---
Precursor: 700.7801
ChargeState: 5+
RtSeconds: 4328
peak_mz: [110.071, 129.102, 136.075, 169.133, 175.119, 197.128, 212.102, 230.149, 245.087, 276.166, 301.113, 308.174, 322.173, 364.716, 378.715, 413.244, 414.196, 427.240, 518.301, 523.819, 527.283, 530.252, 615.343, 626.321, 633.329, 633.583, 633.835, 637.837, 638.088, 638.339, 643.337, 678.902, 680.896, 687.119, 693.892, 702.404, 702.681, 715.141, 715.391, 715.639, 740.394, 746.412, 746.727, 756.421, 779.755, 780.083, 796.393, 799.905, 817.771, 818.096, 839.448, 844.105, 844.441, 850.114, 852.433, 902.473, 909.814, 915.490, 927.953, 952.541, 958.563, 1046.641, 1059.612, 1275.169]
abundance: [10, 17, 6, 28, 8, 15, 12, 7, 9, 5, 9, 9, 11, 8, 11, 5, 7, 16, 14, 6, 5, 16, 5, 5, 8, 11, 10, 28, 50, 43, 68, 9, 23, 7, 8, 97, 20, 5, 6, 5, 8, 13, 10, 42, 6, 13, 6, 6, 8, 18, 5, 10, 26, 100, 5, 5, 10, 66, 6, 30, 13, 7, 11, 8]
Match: TKDGQILPVPNVVVRDVAC[Carbamidomethyl]GANHTLVLDSQKR
How sure: very strong
Other possibilities: -
Molecular formula: C150H255N47O47S
Monoisotopic mass: 3498.8729 Da
Intensity explained: 52%
Protein match: Protein RCC2 (RCC2, Q9P258)
Observed mass: 3498.864 Da
Matched peaks: 850.114 is y23^3+; 643.337 is b6; 915.490 is y25^3+; 756.421 is b7; 952.541 is b9; 169.133 is internal-PV-CO; 530.252 is b5; 427.240 is b8^2+; 197.128 is internal-PV; 518.301 is y4; 746.412 is y6; 780.083 is y21^3+ isotope; 958.563 is y8; 212.102 is internal-PN; 378.715 is b7^2+; 322.173 is b6^2+; 1059.612 is y9; 110.071 is imm. H; 746.727 is y20^3+; 301.113 is internal-DGQ; 175.119 is y1; 633.329 is y5; 817.771 is y22^3+; 414.196 is internal-DGQI; 230.149 is b2; 779.755 is y21^3+; 799.905 is y14^2+; 615.343 is a6

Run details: The material is from Homo sapiens. Recorded for this sample: extract: whole proteome; method: triplex SILAC (light/medium/heavy), basic reversed-phase fractionation, Q Exactive; silac mix: light lenalidomide 1 uM, medium lenalidomide 10 uM, heavy DMSO; fraction: 19. Proteins were proteolysed with trypsin. Ion dissociation was performed by HCD.